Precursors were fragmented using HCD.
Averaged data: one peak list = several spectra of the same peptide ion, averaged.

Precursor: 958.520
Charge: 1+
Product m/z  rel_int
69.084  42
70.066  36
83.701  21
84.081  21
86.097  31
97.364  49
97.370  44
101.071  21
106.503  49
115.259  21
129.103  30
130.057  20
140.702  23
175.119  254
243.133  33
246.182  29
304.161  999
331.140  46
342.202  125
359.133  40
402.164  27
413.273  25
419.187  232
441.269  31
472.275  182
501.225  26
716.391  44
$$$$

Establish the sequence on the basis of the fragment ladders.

Precursor m/z 958.520 at 1+ works out to 957.513 Da neutral mass.

y ladder as read from the C-terminus, with water plus a proton (19.018) as the base:
y1 175.119: +156.101 = R
y2 304.161: +129.042 = E
y3 419.187: +115.026 = possibly D
y ion 716.391: +297.204 = an open gap
End of the y ladder to MH+: 242.13 = a gap that fits E + L/I, or K + N (order open)

b ions read from the N-terminal end; the starting point is a proton (1.007):
b2 243.133: +242.126 = a gap that fits E + L/I, or K + N (order open)
b3 342.202: +99.069 = V
b4 441.269: +99.067 = V

From b 441.269, y 419.187 and the neutral mass: 99.07 = V

From these steps alone: (242.126 Da)VVV(115.026 Da)ER.

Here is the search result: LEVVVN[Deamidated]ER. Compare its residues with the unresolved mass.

242.126 = LE (calculated 242.127)
115.026 = N[Deamidated] (calculated 115.027)
The whole peptide comes to 957.513 Da, against 957.513 measured.

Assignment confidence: 99%
Assigned peaks: y2+ at 304.161, y1+ at 175.119, y3+ at 419.187, b3+ at 342.202, y6+ at 716.391, b2+ at 243.133, imm. L/I at 86.097, b4+ at 441.269, y4-NH3+ at 501.225, a4+ at 413.273